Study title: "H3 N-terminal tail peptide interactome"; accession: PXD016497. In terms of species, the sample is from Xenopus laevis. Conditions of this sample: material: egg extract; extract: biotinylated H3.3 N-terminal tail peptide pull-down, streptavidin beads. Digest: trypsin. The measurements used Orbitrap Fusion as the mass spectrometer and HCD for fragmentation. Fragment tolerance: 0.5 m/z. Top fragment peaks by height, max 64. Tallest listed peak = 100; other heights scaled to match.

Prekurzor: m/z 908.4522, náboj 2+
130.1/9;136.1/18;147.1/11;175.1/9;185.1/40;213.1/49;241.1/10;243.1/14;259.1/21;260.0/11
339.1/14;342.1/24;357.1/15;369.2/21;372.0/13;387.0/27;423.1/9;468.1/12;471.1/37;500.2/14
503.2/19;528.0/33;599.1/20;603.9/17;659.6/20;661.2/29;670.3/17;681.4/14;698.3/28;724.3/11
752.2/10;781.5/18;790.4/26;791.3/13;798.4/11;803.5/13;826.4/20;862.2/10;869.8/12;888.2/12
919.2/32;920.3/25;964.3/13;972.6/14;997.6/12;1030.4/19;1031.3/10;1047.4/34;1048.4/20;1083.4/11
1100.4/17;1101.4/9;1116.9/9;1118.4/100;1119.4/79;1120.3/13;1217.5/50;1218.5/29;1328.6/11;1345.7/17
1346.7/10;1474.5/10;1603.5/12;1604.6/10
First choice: VLEEQVAQEEGTGDALK
Match confidence: 0.99
Cleavages seen: 11 of 16; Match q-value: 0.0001; Measured neutral mass: 1814.890 Da; Residues the ladder does not order: V1-L2, G11-T12, G13-L16
Assigned peaks:
- 147.1: y1
- 185.1: a2
- 213.1: b2
- 243.1: y2-NH3
- 342.1: b3
- 471.1: b4
- 503.2: y5
- 599.1: b5
- 661.2: y7
- 670.3: a6
- 698.3: b6
- 752.2: b7-NH3
- 790.4: y8
- 791.3: y8 M+1
- 919.2: y9
- 1047.4: y10
- 1048.4: y10 M+1
- 1100.4: y11-H2O
- 1118.4: y11
- 1119.4: y11 M+1
- 1217.5: y12
- 1218.5: y12 M+1
- 1328.6: y13-NH3
- 1474.5: y14
- 1603.5: y15
- 1604.6: y15 M+1